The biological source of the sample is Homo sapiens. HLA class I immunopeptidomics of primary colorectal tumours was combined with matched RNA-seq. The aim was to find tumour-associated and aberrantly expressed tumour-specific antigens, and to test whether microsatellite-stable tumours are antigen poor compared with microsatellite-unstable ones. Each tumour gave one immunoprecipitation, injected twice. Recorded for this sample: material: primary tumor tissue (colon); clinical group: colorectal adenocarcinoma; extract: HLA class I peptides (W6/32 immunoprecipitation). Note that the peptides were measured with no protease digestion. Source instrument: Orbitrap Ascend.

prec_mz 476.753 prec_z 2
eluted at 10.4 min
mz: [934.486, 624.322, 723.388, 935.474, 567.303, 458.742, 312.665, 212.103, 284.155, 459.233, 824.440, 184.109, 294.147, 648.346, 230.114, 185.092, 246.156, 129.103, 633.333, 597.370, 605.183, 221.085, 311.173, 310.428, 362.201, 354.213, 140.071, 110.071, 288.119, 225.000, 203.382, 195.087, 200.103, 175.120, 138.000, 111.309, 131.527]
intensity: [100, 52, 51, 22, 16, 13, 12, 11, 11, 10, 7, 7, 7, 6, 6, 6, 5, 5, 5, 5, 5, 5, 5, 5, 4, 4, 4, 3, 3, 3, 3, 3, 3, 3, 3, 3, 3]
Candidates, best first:
1. QTVGPSHAR (confident)
Modifications: none
Calculated monoisotopic mass: 951.4886 Da
Bonds covered: 6 of 8
Protein match: Ribonuclease 3 (DROSHA, Q9NRR4)
Observed mass: 951.491 Da
Identified fragments:
mz,ion
175.120,y1 +R
246.156,y2 +A
567.303,y5 +PSH
284.155,y5²⁺
624.322,y6 +G
312.665,y6²⁺
723.388,y7 +V
362.201,y7²⁺
824.440,y8 +T
230.114,b2 +QT
212.103,b2-H2O
311.173,b3-H2O
185.092,int(PS)
110.071,H immonium